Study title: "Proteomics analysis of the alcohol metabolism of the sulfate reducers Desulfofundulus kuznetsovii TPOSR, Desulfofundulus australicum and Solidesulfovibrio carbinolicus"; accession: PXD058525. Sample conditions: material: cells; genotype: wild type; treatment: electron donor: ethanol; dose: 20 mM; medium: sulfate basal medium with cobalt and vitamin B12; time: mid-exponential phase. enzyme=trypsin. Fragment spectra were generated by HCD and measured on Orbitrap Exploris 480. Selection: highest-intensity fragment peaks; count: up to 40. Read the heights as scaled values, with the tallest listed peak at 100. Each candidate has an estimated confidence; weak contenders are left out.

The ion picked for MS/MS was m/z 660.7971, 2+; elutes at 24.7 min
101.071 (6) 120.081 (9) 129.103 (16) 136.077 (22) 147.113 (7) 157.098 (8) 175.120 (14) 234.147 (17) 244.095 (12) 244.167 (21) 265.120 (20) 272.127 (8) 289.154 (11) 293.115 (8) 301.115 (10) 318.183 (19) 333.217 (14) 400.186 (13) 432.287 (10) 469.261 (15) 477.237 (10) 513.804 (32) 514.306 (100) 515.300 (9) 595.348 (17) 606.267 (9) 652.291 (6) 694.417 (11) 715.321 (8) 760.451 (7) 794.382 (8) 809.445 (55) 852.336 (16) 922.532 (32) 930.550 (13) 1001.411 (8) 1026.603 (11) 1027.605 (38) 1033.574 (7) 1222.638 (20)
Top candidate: YRNGDMDFFR (very likely)
Formula: C58H81N17O17S
Calculated monoisotopic mass: 1319.5717 Da
Error: +6.0 ppm
Explained intensity: 16%
Bond coverage: 4 of 9
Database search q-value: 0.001
From protein: Uncharacterized protein (C3Y92_16190, A0A4P6HPJ6)
Observed mass: 1319.580 Da
Annotated peaks:
101.071 (6) [?] 120.081 (9) [imm. F] 129.103 (16) [?] 136.077 (22) [imm. Y] 147.113 (7) [?] 157.098 (8) [?] 175.120 (14) [y(1)] 234.147 (17) [?] 244.095 (12) [?] 244.167 (21) [?] 265.120 (20) [?] 272.127 (8) [?] 289.154 (11) [?] 293.115 (8) [?] 301.115 (10) [?] 318.183 (19) [?] 333.217 (14) [?] 400.186 (13) [?] 432.287 (10) [?] 469.261 (15) [y(3)] 477.237 (10) [?] 513.804 (32) [?] 514.306 (100) [?] 515.300 (9) [?] 595.348 (17) [?] 606.267 (9) [b(5)] 652.291 (6) [precursor-NH3^2+] 694.417 (11) [?] 715.321 (8) [y(5)] 760.451 (7) [?] 794.382 (8) [?] 809.445 (55) [?] 852.336 (16) [b(7)] 922.532 (32) [?] 930.550 (13) [?] 1001.411 (8) [y(8)] 1026.603 (11) [?] 1027.605 (38) [?] 1033.574 (7) [?] 1222.638 (20) [?]
Apparently also in the isolation window: VGDQIDVYVVSK/2 at m/z 661.36, with y(1) = 147.113; b(2) = 157.098; y(2) = 234.147; b(3) = 272.127; y(3) = 333.217; b(4) = 400.186; y(4) = 432.287; y(5) = 595.348; y(6) = 694.417; y(7) = 809.445; y(8) = 922.532; y(11) = 1222.638